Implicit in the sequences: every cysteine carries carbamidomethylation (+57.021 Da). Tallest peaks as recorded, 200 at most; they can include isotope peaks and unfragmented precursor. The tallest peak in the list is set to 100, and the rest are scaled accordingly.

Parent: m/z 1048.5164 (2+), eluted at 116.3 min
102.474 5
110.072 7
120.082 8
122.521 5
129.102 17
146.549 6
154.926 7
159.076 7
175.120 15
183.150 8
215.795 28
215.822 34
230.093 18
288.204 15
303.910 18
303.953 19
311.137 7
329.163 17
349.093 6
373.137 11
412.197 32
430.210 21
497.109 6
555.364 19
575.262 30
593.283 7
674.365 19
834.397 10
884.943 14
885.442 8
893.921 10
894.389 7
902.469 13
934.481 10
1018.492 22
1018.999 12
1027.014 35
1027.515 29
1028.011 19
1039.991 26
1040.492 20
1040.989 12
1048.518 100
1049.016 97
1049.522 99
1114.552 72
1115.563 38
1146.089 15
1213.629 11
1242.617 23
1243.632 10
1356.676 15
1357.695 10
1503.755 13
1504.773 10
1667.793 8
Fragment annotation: 175.12 -> y1 +R; 288.20 -> y2 +L; 674.37 -> y5 +AWE; 902.47 -> y7 +ID; 1114.55 -> y9 +PD; 1356.68 -> y11 +NK; 1503.76 -> y12 +F; 230.09 -> b1 +[Carbamyl]-W; 329.16 -> b2 +V; 430.21 -> b3 +T; 593.28 -> b4 +Y; 412.20 -> b3-H2O; 575.26 -> b4-H2O; 1039.99 -> parent-NH3++; 1048.52 -> parent++; 311.14 -> internal YF; 120.08 -> F immonium; 1040.49 -> parent-NH3++ iso1; 1040.99 -> parent-NH3++ iso2; 1049.02 -> parent++ iso1; 1049.52 -> parent++ iso2; 1115.56 -> y9 iso1
Match: [Carbamyl]-WVTYFNKPDIDAWELR, high, 90%
Formula: C99H138N24O27
Precursor error: +0.9 ppm
Explained intensity: 60%
Backbone bonds with an ion: 10 of 15
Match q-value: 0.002
Protein: Cytochrome c oxidase subunit 5A, mitochondrial (Cox5a, P12787)
Position in protein: 52-67
Species: Mus musculus
Order taken from the database: N6-K7, P8-D9, I10-D11, A12-E14

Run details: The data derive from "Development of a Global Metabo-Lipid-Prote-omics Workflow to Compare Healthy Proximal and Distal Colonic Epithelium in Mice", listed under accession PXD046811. Species: Mus musculus. Sample conditions: genotype: wild type; health: healthy. Enzyme: trypsin. Acquired on Q Exactive HF-X with HCD.